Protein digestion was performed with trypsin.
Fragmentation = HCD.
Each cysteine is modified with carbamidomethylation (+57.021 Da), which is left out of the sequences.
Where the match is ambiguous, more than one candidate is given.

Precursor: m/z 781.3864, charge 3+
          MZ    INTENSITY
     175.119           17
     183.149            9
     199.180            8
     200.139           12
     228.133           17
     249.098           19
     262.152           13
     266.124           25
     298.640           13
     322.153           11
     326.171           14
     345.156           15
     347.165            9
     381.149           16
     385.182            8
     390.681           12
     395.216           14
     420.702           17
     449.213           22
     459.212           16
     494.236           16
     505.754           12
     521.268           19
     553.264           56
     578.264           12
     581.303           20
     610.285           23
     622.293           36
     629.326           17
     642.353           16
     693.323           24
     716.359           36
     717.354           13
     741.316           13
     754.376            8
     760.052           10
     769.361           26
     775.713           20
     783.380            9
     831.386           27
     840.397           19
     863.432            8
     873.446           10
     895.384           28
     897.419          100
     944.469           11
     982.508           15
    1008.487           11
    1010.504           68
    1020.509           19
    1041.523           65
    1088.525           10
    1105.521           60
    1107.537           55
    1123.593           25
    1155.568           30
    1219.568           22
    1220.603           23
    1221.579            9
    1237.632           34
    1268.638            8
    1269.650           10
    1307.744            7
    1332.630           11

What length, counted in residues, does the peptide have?
Residue count: 20.

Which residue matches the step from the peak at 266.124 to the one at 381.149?
Taking the difference yields 115.025, in agreement with aspartate (D), residue mass 115.027.

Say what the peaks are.
175.119 → y1
200.139 → LN-CO internal
228.133 → LN internal
249.098 → b2-NH3
266.124 → b2
298.640 → y4²⁺
322.153 → y2
326.171 → PLD internal
347.165 → y5²⁺
381.149 → b3
385.182 → b6²⁺
390.681 → y6²⁺
395.216 → y3-CH4SO
420.702 → b7²⁺
449.213 → b8²⁺
459.212 → y3
494.236 → b4
505.754 → b9²⁺
521.268 → y9-CH4SO²⁺
553.264 → y9²⁺
578.264 → y4-H2O
610.285 → y10²⁺
622.293 → b5
629.326 → y5-CH4SO
693.323 → y5
716.359 → y6-CH4SO
760.052 → parent-CH4SO³⁺
769.361 → b6
775.713 → parent-NH3³⁺
831.386 → y7-CH4SO
840.397 → b7
895.384 → y7
897.419 → b8
944.469 → y8-CH4SO
982.508 → a9
1010.504 → b9
1041.523 → y9-CH4SO
1105.521 → y9
1123.593 → b10
1155.568 → y10-CH4SO
1219.568 → y10
1220.603 → b11-NH3
1237.632 → b11

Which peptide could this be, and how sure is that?
1) HQDLQFAGLLNPLDSPHHM[Oxidation]R - 99%